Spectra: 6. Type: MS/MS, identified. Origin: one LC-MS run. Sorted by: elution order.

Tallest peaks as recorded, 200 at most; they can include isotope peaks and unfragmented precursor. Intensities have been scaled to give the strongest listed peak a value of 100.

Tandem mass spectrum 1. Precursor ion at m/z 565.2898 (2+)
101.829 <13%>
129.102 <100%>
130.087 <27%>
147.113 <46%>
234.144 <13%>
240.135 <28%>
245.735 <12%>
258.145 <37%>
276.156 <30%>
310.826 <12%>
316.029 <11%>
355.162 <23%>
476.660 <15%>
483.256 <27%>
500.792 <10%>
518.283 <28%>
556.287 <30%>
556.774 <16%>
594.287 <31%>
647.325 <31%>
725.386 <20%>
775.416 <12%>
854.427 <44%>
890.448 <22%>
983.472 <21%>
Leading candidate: [Gln->pyro-Glu]-QKDKELEEK 99%
Mass error: -1.1 ppm
Order not fixed by the main ion series: Q1-K2
Assignments: 129.10 y1-H2O; 147.11 y1; 854.43 b7; 258.15 y2-H2O; 594.29 b5-H2O; 647.33 y5; 556.29 parent-H2O++; 276.16 y2; 240.14 b2; 518.28 y4; 483.26 b4; 130.09 y1-NH3; 355.16 b3; 890.45 y7; 983.47 b8; 725.39 b6; 556.77 parent-NH3++; 775.42 y6

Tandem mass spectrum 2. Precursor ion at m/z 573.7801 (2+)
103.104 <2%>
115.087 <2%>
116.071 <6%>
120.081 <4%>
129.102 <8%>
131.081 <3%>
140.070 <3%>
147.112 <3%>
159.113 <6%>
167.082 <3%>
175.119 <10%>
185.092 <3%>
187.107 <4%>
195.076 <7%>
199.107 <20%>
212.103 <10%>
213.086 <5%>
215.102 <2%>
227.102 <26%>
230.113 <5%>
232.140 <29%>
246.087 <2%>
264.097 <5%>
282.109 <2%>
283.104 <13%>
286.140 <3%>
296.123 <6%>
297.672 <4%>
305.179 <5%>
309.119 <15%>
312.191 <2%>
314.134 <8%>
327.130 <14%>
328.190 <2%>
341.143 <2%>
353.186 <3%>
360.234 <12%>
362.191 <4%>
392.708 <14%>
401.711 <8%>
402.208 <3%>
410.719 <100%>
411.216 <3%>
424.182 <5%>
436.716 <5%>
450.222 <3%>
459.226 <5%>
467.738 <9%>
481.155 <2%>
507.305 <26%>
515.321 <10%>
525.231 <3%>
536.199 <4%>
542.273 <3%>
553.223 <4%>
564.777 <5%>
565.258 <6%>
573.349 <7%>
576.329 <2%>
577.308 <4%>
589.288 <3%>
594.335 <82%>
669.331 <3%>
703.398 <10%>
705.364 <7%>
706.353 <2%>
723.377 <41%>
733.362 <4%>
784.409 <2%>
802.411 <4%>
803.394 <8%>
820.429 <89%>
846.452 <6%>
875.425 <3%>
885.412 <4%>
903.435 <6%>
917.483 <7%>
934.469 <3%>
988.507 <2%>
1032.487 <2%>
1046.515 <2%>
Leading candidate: [Gln->pyro-Glu]-QTNPESFKGR 99%
Mass error: -0.8 ppm
Order not fixed by the main ion series: Q1-T2
Assignments: 410.72 y7++; 820.43 y7; 594.34 y5; 723.38 y6; 232.14 y2; 227.10 internal PE; 507.31 y4; 199.11 internal PE-CO; 309.12 b3-H2O; 327.13 b3; 360.23 y3; 212.10 internal NP; 175.12 y1; 467.74 y8++; 401.71 y7-H2O++; 314.13 internal PES; 803.39 y7-NH3; 195.08 b2-H2O; 705.36 y6-H2O; 296.12 internal PES-H2O; 565.26 parent-NH3++; 213.09 b2; 564.78 parent-H2O++; 459.23 y8-NH3++; 424.18 b4; 297.67 y5++; 536.20 b5-NH3; 802.41 y7-H2O; 362.19 y6++; 577.31 y5-NH3; 553.22 b5; 120.08 F immonium; 185.09 a2; 934.47 y8; 353.19 y6-H2O++; 525.23 a5; 402.21 y7-H2O++ isotope; 341.14 internal NPE; 576.33 y5-H2O; 706.35 y6-NH3

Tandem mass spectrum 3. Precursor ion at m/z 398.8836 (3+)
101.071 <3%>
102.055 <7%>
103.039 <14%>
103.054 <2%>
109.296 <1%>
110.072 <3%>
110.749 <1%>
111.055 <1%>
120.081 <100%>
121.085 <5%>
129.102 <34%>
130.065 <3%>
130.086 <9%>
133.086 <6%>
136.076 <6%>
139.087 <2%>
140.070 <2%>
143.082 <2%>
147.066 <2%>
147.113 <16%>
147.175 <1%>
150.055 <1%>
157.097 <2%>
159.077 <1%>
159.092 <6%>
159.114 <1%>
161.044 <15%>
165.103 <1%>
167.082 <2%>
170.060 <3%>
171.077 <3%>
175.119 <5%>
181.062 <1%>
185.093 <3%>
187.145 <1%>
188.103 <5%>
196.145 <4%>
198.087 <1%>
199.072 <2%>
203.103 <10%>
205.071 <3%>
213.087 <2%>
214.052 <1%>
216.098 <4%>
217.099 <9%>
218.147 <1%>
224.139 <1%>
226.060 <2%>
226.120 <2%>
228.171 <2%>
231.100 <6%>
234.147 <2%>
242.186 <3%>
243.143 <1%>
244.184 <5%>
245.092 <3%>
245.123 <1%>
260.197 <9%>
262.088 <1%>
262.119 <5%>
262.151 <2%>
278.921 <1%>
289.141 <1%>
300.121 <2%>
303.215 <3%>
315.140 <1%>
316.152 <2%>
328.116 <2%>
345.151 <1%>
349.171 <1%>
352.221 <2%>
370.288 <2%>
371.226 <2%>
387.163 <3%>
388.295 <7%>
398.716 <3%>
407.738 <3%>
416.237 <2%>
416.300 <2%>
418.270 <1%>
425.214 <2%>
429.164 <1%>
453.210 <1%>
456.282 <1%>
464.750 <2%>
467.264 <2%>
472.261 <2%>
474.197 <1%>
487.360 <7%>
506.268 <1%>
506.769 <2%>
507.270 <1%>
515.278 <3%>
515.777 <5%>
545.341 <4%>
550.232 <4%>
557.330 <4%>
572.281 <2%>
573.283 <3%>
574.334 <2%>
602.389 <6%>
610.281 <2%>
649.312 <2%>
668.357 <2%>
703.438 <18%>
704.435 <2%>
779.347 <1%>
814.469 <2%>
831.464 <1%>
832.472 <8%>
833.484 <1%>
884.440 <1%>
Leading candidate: FNTETDVKIK 99%
Mass error: -0.2 ppm
Order not fixed by the main ion series: F1-N2
Assignments: 120.08 F immonium; 129.10 y1-H2O; 703.44 y6; 147.11 y1; 203.10 internal TE-CO; 130.09 y1-NH3; 260.20 y2; 832.47 y7; 487.36 y4; 102.06 E immonium; 388.30 y3; 602.39 y5; 231.10 internal TE; 262.12 b2; 188.10 internal NT-CO; 121.09 F immonium isotope; 244.18 y4++; 515.78 y9-NH3++; 216.10 internal NT; 245.09 b2-NH3; 407.74 y7-H2O++; 515.28 y9-H2O++; 242.19 y2-H2O; 228.17 internal VK; 704.44 y6 isotope; 467.26 y8++; 352.22 y6++; 213.09 internal TE-H2O; 316.15 internal TDV; 814.47 y7-H2O; 198.09 internal NT-H2O; 456.28 internal DVKI; 474.20 b4-H2O; 345.15 b3-H2O

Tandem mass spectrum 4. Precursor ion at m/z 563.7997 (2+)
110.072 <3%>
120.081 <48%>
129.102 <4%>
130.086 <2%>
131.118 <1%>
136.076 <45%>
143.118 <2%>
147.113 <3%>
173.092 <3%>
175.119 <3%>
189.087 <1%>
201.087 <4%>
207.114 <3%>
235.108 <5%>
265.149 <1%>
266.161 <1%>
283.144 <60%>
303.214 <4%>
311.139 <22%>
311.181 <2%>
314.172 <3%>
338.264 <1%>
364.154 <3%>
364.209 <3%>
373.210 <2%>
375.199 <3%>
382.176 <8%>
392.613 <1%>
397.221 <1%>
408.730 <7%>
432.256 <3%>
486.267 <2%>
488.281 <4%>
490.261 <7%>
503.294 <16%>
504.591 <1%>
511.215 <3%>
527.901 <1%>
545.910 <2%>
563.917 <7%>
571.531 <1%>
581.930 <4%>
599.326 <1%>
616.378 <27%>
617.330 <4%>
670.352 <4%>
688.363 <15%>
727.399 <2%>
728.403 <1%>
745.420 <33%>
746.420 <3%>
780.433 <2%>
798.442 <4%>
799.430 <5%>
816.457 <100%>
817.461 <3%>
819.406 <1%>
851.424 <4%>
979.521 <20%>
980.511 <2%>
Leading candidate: FYAELAERK 99%
Mass error: +2.7 ppm
Order not fixed by the main ion series: none
Assignments: 816.46 y7; 283.14 a2; 120.08 F immonium; 136.08 Y immonium; 745.42 y6; 616.38 y5; 311.14 b2; 979.52 y8; 503.29 y4; 382.18 b3; 408.73 y7++; 490.26 y8++; 799.43 y7-NH3; 235.11 internal YA; 129.10 y1-H2O; 201.09 internal AE; 798.44 y7-H2O; 303.21 y2; 207.11 internal YA-CO; 314.17 internal AEL; 817.46 y7 isotope; 432.26 y3; 173.09 internal AE-CO; 147.11 y1; 511.22 b4; 746.42 y6 isotope; 364.21 y6-H2O++; 486.27 y4-NH3; 130.09 y1-NH3; 373.21 y6++

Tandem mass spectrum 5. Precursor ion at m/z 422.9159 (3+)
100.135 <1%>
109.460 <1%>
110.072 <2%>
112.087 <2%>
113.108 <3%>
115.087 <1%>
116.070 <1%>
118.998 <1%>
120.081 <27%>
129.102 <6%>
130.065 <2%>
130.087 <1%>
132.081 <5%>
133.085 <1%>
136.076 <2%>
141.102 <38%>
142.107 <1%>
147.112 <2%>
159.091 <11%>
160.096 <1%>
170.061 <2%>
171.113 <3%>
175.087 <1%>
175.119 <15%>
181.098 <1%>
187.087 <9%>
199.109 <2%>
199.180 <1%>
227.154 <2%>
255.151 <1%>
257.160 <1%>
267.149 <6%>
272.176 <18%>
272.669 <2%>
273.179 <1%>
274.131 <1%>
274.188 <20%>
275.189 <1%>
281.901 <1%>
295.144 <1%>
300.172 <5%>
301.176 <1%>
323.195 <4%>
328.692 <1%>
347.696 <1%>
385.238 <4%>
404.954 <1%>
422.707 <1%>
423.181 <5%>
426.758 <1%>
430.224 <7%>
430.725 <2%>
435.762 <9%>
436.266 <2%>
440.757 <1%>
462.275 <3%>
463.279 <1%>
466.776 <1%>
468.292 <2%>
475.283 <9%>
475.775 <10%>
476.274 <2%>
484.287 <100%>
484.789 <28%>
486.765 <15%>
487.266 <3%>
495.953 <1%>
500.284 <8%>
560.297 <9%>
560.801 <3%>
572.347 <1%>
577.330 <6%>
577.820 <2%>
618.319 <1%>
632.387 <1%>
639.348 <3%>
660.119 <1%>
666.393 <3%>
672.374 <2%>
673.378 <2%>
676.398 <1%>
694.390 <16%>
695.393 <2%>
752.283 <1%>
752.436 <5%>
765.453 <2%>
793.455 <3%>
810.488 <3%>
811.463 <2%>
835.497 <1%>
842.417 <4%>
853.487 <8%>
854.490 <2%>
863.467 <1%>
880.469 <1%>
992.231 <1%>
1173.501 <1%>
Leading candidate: LWPTLRPEVR 99%
Mass error: +1.1 ppm
Order not fixed by the main ion series: P7-E8
Assignments: 484.29 y8++; 484.79 y8++ isotope; 274.19 y2; 272.18 a2; 694.39 internal PTLRPE; 175.12 y1; 159.09 W immonium; 475.78 y8-NH3++; 475.28 y8-H2O++; 435.76 y7++; 853.49 y7-NH3; 500.28 y4; 577.33 y9++; 300.17 b2; 752.44 y6-NH3; 385.24 y6++; 323.20 y8+++; 171.11 internal PT-CO; 112.09 R-NH3 immonium; 695.39 internal PTLRPE isotope; 199.11 internal PT; 476.27 y8-NH3++ isotope; 854.49 y7-NH3 isotope; 468.29 internal PTLR; 436.27 y7++ isotope; 275.19 y2 isotope; 273.18 a2 isotope; 257.16 y2-NH3; 328.69 y5++; 181.10 internal PT-H2O; 301.18 b2 isotope; 426.76 y7-H2O++; 160.10 W immonium isotope

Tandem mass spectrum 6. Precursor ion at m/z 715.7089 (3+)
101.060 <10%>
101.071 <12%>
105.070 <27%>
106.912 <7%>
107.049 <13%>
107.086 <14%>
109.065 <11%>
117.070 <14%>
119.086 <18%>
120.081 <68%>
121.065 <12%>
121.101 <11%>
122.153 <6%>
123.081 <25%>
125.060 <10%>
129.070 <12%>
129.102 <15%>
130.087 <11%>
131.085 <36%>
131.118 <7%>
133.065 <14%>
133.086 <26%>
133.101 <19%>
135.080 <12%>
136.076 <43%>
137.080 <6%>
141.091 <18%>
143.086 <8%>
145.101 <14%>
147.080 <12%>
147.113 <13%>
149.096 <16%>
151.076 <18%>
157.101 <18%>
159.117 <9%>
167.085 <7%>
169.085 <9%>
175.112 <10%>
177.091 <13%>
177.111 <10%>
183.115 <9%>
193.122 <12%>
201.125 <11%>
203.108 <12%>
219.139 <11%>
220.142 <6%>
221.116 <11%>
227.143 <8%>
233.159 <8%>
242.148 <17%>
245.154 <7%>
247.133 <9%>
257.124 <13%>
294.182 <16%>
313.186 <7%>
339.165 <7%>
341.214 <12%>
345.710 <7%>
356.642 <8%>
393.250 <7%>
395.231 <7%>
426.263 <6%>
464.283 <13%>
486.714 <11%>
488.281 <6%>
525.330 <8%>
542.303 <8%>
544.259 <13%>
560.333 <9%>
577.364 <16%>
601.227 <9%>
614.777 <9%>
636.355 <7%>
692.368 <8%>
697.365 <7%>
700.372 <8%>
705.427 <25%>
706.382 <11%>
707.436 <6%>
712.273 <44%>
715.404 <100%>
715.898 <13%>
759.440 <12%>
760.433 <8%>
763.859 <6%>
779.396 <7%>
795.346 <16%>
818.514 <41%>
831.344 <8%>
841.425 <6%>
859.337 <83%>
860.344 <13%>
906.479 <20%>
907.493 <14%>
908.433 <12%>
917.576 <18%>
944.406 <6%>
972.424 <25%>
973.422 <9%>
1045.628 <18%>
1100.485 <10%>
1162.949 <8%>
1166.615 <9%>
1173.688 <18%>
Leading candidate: HGM[Oxidation]SPDAFIQQVIQLAVFK 99%
Mass error: -1.9 ppm
Order not fixed by the main ion series: H1-A7
Assignments: 859.34 b8; 120.08 F immonium; 712.27 b7; 818.51 y7; 705.43 y6; 972.42 b9; 1045.63 y9; 917.58 y8; 1173.69 y10; 795.35 b8-CH4SO; 294.18 y2; 577.36 y5; 129.10 y1-H2O; 464.28 y4; 860.34 b8 isotope; 147.11 y1; 101.07 Q immonium; 130.09 y1-NH3; 486.71 b9++; 1100.49 b10; 614.78 b11++; 973.42 b9 isotope; 560.33 y5-NH3; 831.34 a8; 356.64 b7++; 313.19 internal QLA; 393.25 y3; 841.43 b15++

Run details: The sample was prepared from Saccharomyces cerevisiae. Experimental condition: material: mitochondria. Cleaved with trypsin. MS/MS acquired on Orbitrap Exploris 480.